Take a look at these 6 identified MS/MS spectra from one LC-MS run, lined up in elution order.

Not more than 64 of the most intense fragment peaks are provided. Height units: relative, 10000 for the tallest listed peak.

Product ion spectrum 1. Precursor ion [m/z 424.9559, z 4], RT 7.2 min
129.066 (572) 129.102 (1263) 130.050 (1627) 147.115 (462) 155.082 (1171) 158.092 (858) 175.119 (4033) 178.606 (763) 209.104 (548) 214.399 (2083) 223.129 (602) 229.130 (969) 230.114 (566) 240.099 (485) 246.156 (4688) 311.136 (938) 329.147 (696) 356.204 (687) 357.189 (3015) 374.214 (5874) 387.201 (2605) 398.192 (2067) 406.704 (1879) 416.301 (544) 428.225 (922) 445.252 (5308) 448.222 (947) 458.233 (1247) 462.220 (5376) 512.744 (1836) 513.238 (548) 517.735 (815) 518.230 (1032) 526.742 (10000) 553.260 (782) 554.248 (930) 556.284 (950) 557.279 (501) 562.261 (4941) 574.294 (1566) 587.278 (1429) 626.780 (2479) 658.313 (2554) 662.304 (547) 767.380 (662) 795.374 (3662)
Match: RTEAEAHQEAEAQAR
Match confidence: 99%
Lower-ranked matches: n/a
Species: Mus musculus | Precursor neutral mass: 1695.794 Da
Explained peaks: y1 at 175.119; y2 at 246.156; y3 at 374.214; y4 at 445.252; y4²⁺ at 223.129; y5 at 574.294; b3 at 387.201; b4 at 458.233; b5 at 587.278; b6 at 658.313; b7 at 795.374; b7²⁺ at 398.192; b8²⁺ at 462.220; b9²⁺ at 526.742; b10²⁺ at 562.261; b11²⁺ at 626.780; b12²⁺ at 662.304; y1-NH3 at 158.092; y2-NH3 at 229.130; y3-H2O at 356.204; y3-NH3 at 357.189; y4-NH3 at 428.225; y5-H2O at 556.284; b9-H2O²⁺ at 517.735; b9-NH3²⁺ at 518.230; b10-H2O²⁺ at 553.260; a7 at 767.380; internal AH at 209.104; internal QEA-H2O at 311.136; internal QEA at 329.147

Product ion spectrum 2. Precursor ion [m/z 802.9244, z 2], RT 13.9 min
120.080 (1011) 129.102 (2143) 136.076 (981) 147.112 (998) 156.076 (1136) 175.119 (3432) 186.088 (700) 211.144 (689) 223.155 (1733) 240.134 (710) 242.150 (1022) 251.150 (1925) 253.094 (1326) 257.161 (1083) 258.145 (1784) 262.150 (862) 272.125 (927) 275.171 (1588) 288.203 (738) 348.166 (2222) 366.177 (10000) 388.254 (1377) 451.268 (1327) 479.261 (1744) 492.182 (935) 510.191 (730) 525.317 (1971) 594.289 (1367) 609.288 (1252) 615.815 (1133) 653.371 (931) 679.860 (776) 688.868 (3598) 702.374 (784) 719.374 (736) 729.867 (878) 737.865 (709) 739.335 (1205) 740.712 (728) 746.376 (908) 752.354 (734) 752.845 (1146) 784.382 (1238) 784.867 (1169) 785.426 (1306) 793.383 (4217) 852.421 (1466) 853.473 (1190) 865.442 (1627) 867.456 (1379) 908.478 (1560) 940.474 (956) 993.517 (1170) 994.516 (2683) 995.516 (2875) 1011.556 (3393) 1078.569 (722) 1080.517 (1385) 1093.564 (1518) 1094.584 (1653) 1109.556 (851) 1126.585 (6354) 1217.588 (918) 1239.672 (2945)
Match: LDHIDGTSLQHLQK
Match confidence: 99%
Lower-ranked matches: n/a
Species: Mus musculus | Precursor neutral mass: 1603.834 Da
Explained peaks: y1 at 147.112; y2 at 275.171; y3 at 388.254; y4 at 525.317; y5 at 653.371; y7 at 853.473; y9 at 1011.556; y10 at 1126.585; y11 at 1239.672; y12²⁺ at 688.868; y13²⁺ at 746.376; b3 at 366.177; b4 at 479.261; b5 at 594.289; b7 at 752.354; b10 at 1080.517; b11 at 1217.588; b11²⁺ at 609.288; b13²⁺ at 729.867; y1-H2O at 129.102; y2-H2O at 257.161; y2-NH3 at 258.145; y9-NH3 at 994.516; y10-NH3 at 1109.556; y12-H2O²⁺ at 679.860; y13-NH3²⁺ at 737.865; b3-H2O at 348.166; a4 at 451.268; internal HI-CO at 223.155; internal LQ at 242.150; internal HI at 251.150; internal DH at 253.094; y9-NH3 isotope at 995.516

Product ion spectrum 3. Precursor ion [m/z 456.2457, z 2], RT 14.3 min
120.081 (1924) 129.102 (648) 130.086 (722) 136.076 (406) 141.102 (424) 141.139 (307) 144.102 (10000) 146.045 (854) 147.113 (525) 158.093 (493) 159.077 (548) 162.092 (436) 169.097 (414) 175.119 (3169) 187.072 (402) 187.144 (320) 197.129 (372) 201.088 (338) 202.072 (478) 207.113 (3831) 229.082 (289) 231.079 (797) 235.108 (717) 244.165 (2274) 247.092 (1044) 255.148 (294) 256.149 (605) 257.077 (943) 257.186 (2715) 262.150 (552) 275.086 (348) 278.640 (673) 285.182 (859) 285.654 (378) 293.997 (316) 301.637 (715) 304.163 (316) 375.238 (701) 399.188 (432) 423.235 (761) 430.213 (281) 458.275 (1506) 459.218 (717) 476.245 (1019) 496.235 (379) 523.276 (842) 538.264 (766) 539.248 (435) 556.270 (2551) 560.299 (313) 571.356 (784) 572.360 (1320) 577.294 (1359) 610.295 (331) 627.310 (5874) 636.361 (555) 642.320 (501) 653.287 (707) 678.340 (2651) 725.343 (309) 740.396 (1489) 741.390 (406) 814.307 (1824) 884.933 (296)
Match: KM(ox)ISTTSK
Match confidence: 90%
Lower-ranked matches: n/a
Species: Mus musculus | Precursor neutral mass: 910.477 Da
Explained peaks: y1 at 147.113; y5 at 523.276; y6 at 636.361; b4 at 476.245; b5 at 577.294; b6 at 678.340; y1-H2O at 129.102; y1-NH3 at 130.086; b4-NH3 at 459.218

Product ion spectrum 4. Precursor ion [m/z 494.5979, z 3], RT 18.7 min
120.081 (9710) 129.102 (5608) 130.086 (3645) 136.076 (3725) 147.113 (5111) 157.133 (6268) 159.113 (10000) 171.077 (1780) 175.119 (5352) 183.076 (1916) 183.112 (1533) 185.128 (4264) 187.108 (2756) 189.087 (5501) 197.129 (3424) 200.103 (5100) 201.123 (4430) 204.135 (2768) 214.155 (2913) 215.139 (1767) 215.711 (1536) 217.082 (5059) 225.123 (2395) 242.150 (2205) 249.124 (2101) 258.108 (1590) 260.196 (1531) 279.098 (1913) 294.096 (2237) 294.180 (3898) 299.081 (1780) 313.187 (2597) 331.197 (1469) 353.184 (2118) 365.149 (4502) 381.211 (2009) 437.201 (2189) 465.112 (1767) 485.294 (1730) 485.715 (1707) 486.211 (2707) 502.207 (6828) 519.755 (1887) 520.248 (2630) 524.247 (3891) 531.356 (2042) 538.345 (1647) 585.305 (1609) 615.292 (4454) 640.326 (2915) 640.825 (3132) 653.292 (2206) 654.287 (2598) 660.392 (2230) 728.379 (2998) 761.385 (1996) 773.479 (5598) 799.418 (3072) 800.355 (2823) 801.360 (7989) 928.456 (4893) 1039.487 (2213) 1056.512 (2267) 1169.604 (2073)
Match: IAQLQEALLHC[+58.0055]GK
Match confidence: 90%
Lower-ranked matches: n/a
Species: Mus musculus | Precursor neutral mass: 1480.772 Da
Explained peaks: y1 at 147.113; y2 at 204.135; y3 at 365.149; y3²⁺ at 183.076; y4 at 502.207; y5 at 615.292; y6 at 728.379; y7 at 799.418; y8 at 928.456; y9 at 1056.512; y10 at 1169.604; y10²⁺ at 585.305; b2 at 185.128; b3 at 313.187; y1-H2O at 129.102; y1-NH3 at 130.086; y2-NH3 at 187.108; y9-NH3 at 1039.487; y9-H2O²⁺ at 519.755; y9-NH3²⁺ at 520.248; y11-H2O²⁺ at 640.326; y11-NH3²⁺ at 640.825; a2 at 157.133

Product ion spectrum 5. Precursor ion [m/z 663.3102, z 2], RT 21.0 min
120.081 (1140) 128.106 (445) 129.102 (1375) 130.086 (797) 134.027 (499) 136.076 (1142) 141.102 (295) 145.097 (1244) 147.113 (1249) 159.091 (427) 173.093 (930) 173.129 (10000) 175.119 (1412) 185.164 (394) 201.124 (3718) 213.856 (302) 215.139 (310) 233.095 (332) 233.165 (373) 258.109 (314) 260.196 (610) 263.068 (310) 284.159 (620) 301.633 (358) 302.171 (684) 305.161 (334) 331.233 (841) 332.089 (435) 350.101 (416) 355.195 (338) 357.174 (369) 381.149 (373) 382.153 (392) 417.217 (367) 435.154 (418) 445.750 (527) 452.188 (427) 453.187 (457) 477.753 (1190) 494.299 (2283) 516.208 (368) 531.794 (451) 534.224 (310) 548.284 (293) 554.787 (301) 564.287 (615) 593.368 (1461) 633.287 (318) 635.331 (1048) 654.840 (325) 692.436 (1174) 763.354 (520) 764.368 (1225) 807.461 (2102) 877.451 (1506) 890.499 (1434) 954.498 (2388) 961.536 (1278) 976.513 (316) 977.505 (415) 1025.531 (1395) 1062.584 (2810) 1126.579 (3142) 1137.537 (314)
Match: STC[+58.0055]VLEAFGNAR
Match confidence: 90%
Lower-ranked matches: n/a
Species: Mus musculus | Precursor neutral mass: 1324.606 Da
Explained peaks: y1 at 175.119; y4 at 417.217; y5 at 564.287; y6 at 635.331; y7 at 764.368; y8 at 877.451; y9 at 976.513; y10 at 1137.537; b3 at 350.101; b3-H2O at 332.089; imm F at 120.081

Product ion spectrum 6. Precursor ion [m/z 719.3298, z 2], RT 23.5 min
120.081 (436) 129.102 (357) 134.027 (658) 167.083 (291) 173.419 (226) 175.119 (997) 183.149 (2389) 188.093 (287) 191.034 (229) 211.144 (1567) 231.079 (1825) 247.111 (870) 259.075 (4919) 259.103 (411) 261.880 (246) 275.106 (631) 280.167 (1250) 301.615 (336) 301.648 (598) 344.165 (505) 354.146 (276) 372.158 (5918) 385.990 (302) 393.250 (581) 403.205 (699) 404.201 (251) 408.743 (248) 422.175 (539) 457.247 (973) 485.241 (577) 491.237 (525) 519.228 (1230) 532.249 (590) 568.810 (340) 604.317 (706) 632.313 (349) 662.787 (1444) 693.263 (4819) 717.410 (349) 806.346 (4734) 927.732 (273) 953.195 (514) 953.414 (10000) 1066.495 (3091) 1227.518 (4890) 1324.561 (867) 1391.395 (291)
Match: LPC[+58.0055]IFIC[+58.0055]ENNR
Match confidence: 90%
Lower-ranked matches: n/a
Species: Mus musculus | Precursor neutral mass: 1436.645 Da
Explained peaks: y1 at 175.119; y3 at 403.205; y4 at 532.249; y5 at 693.263; y6 at 806.346; y7 at 953.414; y8 at 1066.495; y9 at 1227.518; y10 at 1324.561; y10²⁺ at 662.787; b2 at 211.144; b3 at 372.158; b4 at 485.241; b5 at 632.313; b3-H2O at 354.146; a2 at 183.149; a3 at 344.165; a4 at 457.247; a5 at 604.317; internal PC[+58.0055]-CO at 231.079; internal C[+58.0055]I-CO at 247.111; internal PC[+58.0055] at 259.075; internal C[+58.0055]I at 275.106; internal C[+58.0055]IF at 422.175; internal PC[+58.0055]IF at 519.228; imm F at 120.081

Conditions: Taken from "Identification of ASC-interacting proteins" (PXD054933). Species sampled: Mus musculus. Immunoprecipitation-mass spectrometry with an anti-ASC antibody was used to find proteins that interact with ASC during NLRP3 inflammasome stimulation. Wild-type and Asc knockout mouse bone marrow-derived macrophages were stimulated with LPS and ATP. The knockout IP serves as the background control. Conditions of this sample: material: bone marrow-derived macrophages; genotype: Asc knockout; treatment: LPS plus ATP; dose: LPS 500 ng/mL, ATP 5 mM; extract: anti-ASC immunoprecipitation. Protease: trypsin. The instrument was Q Exactive HF, and the fragmentation method was HCD.